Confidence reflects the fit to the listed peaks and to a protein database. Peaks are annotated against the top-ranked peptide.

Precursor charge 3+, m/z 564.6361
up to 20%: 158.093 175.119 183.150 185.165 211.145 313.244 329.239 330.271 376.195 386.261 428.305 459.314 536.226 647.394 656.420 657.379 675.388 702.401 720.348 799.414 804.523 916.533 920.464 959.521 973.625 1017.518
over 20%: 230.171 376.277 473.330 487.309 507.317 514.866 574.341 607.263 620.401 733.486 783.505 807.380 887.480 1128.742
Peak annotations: 175.119 y1+, 376.195 y4+, 536.226 y5+, 607.263 y6+, 720.348 y7+, 807.380 y8+, 920.464 y9+, 1017.518 y10+, 459.314 b2+, 574.341 b3+, 675.388 b4+, 158.093 y1-NH3+, 657.379 b4-H2O+, 647.394 a4+, 230.171 intact tag
Best hit: TK[TMT6plex]DTPLSLAC[Carbamidomethyl]SGGR
Match confidence: secure, 99%
Alternative assignments: none close
Mods: a TMT 6/10/11-plex tag on K2 and carbamidomethylation on C10; Molecular formula: C67[13C]4H123N20[15N]O24S; Theoretical neutral mass: 1690.8875 Da; Error: -0.6 ppm; Explained intensity: 34%; Stretches of unproven order: T1-K2, S11-G13

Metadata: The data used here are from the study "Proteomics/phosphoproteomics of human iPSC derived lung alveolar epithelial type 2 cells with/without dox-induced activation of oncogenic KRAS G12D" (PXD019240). The sample was prepared from Homo sapiens. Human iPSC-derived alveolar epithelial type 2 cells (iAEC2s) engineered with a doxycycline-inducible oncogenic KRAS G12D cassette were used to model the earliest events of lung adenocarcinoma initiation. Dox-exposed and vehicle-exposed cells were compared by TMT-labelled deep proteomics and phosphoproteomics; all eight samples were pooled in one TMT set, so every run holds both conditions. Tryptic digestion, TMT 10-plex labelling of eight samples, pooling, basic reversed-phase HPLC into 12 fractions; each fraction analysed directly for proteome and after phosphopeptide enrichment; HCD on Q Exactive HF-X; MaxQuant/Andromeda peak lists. Sample conditions: strain: iPSC line with NKX2-1 GFP and SFTPC tdTomato reporters; material: iPSC-derived alveolar epithelial type 2 cells; genotype: doxycycline-inducible KRAS G12D in AAVS1; extract: whole proteome; tmt mix: doxycycline vs vehicle. Digestion: trypsin. Instrument for these spectra: Q Exactive HF-X. Fragment peaks have been charge-reduced to 1+ wherever their charge could be determined.